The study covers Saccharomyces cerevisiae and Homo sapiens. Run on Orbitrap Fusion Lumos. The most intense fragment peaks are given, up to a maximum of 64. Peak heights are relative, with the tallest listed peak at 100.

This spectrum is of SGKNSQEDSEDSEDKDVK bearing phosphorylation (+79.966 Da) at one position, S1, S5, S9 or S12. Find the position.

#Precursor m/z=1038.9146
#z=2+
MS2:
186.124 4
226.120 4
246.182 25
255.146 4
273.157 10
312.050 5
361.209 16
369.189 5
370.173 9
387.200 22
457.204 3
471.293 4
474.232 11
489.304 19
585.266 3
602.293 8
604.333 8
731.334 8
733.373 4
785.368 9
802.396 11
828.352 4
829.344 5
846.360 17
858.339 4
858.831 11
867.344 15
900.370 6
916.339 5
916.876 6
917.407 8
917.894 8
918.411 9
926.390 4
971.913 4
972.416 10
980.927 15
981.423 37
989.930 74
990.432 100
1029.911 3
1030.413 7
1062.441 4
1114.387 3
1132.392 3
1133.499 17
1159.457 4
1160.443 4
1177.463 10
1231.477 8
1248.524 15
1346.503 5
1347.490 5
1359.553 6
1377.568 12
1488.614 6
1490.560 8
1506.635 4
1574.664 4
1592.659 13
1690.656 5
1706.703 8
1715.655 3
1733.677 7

SGKNSQEDSEDS(ph)EDKDVK, with S12 as the site. Looking at y7 at 900.370, b10 at 1062.441 and b11 at 1177.463, the match is with S12, not with S9. On the basis of b5 at 474.232, b8 at 846.360 and b11 at 1177.463, the site that fits is S12, not S5. Ion evidence (b4 at 387.200, b5 at 474.232 and b8 at 846.360) fits S12, not S1.

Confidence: 0.99
Interpreted peaks: 186.124 = internal GK; 246.182 = y2; 255.146 = b3-H2O; 273.157 = b3; 361.209 = y3; 369.189 = b4-H2O; 370.173 = b4-NH3; 387.200 = b4; 457.204 = b5-NH3; 471.293 = y4-H2O; 474.232 = b5; 489.304 = y4; 585.266 = b6-NH3; 602.293 = b6; 604.333 = y5; 731.334 = b7; 733.373 = y6; 802.396 = y7-H3PO4; 828.352 = b8-H2O; 846.360 = b8; 867.344 = b16-H3PO4++; 900.370 = y7; 916.339 = b16++; 916.876 = b17-H3PO4++; 989.930 = precursor-H3PO4++; 990.432 = precursor-H3PO4++ iso1; 1029.911 = precursor-H2O++; 1030.413 = precursor-NH3++; 1062.441 = b10; 1133.499 = y10-H3PO4; 1159.457 = b11-H2O; 1160.443 = b11-NH3; 1177.463 = b11; 1231.477 = y10; 1248.524 = y11-H3PO4; 1346.503 = y11; 1347.490 = y11 iso1; 1377.568 = y12-H3PO4; 1490.560 = b14-H3PO4; 1592.659 = y14-H3PO4; 1706.703 = y15-H3PO4; 1733.677 = b16-H3PO4